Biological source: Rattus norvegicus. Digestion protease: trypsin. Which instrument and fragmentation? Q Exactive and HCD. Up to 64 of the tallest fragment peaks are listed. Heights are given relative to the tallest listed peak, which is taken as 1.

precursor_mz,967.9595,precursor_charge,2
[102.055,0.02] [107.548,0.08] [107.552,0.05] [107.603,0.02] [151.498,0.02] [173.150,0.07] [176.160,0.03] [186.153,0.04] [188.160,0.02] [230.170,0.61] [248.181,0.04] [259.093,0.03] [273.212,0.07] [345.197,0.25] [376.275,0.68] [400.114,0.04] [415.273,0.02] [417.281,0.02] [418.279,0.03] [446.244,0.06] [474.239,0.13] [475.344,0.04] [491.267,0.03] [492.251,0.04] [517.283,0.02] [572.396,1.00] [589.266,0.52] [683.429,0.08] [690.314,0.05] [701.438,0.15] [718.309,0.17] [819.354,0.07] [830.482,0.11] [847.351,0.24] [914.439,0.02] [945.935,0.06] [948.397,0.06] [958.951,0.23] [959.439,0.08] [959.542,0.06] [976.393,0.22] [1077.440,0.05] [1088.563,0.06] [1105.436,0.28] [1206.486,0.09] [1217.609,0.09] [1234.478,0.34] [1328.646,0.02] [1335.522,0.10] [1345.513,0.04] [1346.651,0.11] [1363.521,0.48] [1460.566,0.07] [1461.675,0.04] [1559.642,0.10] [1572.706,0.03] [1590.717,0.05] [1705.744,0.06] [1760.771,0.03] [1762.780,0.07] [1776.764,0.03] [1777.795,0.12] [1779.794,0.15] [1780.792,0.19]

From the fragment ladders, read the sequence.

Precursor neutral mass is 1933.904 Da (m/z 967.9595, charge state 2+).

y ions in order from the C-terminus, measured from water plus a proton (19.018):
y1 376.275: +357.257 = K(+229.16)
y2 475.344: +99.069 = V
y3 572.396: +97.052 = P
y4 701.438: +129.042 = E
y5 830.482: +129.044 = E
y7 1088.563: +258.081 = a mass that would fit E + E
y8 1217.609: +129.046 = E
y9 1346.651: +129.042 = E
y10 1461.675: +115.024 = D
y11 1590.717: +129.042 = E
Delta (MH+ - last y): 344.19 = D with the terminal +229.16

b series, reading in from the N-terminus, initial value a proton (1.007):
b1 345.197: +344.190 = D with the terminal +229.16
b2 474.239: +129.042 = E
b3 589.266: +115.027 = D
b4 718.309: +129.043 = E
b5 847.351: +129.042 = E
b6 976.393: +129.042 = E
b7 1105.436: +129.043 = E
b8 1234.478: +129.042 = E
b9 1363.521: +129.043 = E
b10 1460.566: +97.045 = P
b11 1559.642: +99.076 = V
How far from the last b ion to MH+ minus water? 357.26 = K(+229.16)

It matches (tmt)-DEDEEEEEEPVK(tmt), which is 1933.905 Da by calculation.

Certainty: 99%
Fragment ions: 376.275: y1+; 475.344: y2+; 572.396: y3+; 701.438: y4+; 830.482: y5+; 1088.563: y7+; 1217.609: y8+; 1346.651: y9+; 1461.675: y10+; 1590.717: y11+; 345.197: b1+; 474.239: b2+; 589.266: b3+; 718.309: b4+; 847.351: b5+; 976.393: b6+; 1105.436: b7+; 1234.478: b8+; 1363.521: b9+; 1460.566: b10+; 1559.642: b11+; 683.429: y4-H2O+; 1328.646: y9-H2O+; 1572.706: y11-H2O+; 1345.513: b9-H2O+; 446.244: a2+; 690.314: a4+; 819.354: a5+; 948.397: a6+; 1077.440: a7+; 1206.486: a8+; 1335.522: a9+; 958.951: precursor-H2O++; 959.439: precursor-NH3++; 259.093: internal EE; 102.055: imm E; 230.170: tag ion